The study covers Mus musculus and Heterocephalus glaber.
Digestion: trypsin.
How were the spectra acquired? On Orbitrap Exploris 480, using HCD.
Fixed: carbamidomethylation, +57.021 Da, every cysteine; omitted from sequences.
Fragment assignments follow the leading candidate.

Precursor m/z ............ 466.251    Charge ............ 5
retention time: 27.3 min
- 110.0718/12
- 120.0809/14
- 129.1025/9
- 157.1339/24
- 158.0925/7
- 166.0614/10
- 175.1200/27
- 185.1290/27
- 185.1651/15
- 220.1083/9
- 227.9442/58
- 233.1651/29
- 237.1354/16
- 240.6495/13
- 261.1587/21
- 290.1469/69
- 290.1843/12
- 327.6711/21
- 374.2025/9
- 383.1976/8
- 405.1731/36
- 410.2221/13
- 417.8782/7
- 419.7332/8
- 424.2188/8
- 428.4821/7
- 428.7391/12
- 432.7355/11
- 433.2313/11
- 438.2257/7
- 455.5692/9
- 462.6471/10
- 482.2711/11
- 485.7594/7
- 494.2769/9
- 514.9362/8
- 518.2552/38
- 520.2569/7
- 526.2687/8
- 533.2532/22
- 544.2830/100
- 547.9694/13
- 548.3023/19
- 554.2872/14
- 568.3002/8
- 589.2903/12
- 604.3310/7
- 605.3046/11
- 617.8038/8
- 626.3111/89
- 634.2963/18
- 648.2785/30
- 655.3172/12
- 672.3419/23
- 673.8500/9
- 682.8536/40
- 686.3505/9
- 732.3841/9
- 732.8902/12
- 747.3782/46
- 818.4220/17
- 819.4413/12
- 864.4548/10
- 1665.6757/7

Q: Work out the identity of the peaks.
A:
- 175.1200: y1 +R
- 290.1469: y2 +D
- 405.1731: y3 +D
- 518.2552: y4 +L
- 589.2903: y5 +A
- 686.3505: y6 +P
- 485.7594: y8++ +RQ
- 554.2872: y9++ +H
- 626.3111: y11++ +GS
- 417.8782: y11+++
- 682.8536: y12++ +I
- 455.5692: y12+++
- 732.3841: y13++ +V
- 237.1354: b2 +VH
- 494.2769: b4 +KE
- 864.4548: b7 +IEQ
- 432.7355: b7++
- 482.2711: b8++ +V
- 547.9694: b14+++
- 158.0925: y1-NH3
- 617.8038: y11-NH3++
- 673.8500: y12-H2O++
- 424.2188: b7-NH3++
- 462.6471: parent-H2O^5
- 157.1339: int(AL-CO)
- 185.1290: int(AL)
- 110.0718: H immonium
- 548.3023: b14+++ isotope
- 732.8902: y13++ isotope

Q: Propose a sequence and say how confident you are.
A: VHKEIEQVIGSHRQPALDDR, very high

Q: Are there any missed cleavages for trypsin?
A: Cleavage was missed after K3 and R13, for a total of 2.

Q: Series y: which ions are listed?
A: y1, y2, y3, y4, y5, y6, y8, y9, y11, y12 and y13.

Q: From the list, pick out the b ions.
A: b2, b4, b7, b8 and b14.